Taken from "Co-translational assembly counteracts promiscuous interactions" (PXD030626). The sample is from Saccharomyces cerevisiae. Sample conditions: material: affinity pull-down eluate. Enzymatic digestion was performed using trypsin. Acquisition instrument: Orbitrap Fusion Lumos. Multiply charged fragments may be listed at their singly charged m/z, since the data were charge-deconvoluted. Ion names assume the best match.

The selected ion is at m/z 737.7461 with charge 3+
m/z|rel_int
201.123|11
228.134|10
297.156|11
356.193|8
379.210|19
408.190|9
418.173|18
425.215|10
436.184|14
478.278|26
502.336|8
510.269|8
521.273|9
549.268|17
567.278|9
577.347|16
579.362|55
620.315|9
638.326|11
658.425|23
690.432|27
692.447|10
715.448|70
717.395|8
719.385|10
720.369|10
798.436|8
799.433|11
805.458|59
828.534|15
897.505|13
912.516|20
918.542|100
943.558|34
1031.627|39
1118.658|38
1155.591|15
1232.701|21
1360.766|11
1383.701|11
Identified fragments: y4 (502.34); y6 +GV (658.43); y7 +G (715.45); y8 +I (828.53); y9 +D (943.56); b8 (798.44); b9 +V (897.51); b11 +EE (1155.59); b13 +ID (1383.70); internal IGG (228.13)
Best candidate: IGVTVQEAVEEIDIGGVTLLR (confidence 90%)
Chemical formula: C97H167N25O33 | Monoisotopic mass: 2210.2158 Da | Mass error: +0.3 ppm | Bond coverage: 8 of 20 | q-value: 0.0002 | Taxon: Saccharomyces cerevisiae | Observed mass: 2210.216 Da | Order not fixed by the main ion series: I1-A8, G16-V17, T18-R21